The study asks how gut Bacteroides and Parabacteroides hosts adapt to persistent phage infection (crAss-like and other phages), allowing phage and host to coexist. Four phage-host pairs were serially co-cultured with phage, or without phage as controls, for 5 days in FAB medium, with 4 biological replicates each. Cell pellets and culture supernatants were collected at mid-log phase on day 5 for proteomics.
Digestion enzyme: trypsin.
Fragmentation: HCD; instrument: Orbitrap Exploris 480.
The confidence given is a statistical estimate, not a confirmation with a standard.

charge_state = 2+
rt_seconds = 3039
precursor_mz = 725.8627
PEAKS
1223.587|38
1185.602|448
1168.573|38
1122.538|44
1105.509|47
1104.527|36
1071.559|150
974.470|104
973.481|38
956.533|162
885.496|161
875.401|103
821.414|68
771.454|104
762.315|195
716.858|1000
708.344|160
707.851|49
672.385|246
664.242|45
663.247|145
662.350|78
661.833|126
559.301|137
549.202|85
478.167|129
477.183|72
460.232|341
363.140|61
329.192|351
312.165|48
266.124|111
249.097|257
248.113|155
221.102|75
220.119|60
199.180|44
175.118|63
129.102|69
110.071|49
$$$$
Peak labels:
110.071,imm. H
175.118,y1
248.113,b2-H2O
249.097,b2-NH3
266.124,b2
312.165,y3-NH3
329.192,y3
363.140,b3-NH3
460.232,y4
477.183,b4-H2O
478.167,b4-NH3
549.202,b5-NH3
559.301,y5
661.833,y12^2
663.247,b6-NH3
672.385,y6
716.858,precursor-H2O^2
762.315,b7-NH3
771.454,y7
875.401,b8-NH3
885.496,y8
956.533,y9
973.481,b9-H2O
974.470,b9-NH3
1071.559,y10
1104.527,b10-H2O
1105.509,b10-NH3
1122.538,b10
1168.573,y11-NH3
1185.602,y11
Rank 1: QHNDANVLVMPGR (very high)
Mods: none | Chemical formula: C60H99N21O19S | Theoretical neutral mass: 1449.7147 Da | Error: -2.6 ppm | Explained intensity: 88% | Bonds covered: 11 of 12 | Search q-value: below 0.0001 | Precursor neutral mass: 1449.711 Da | Stretches of unproven order: P11-G12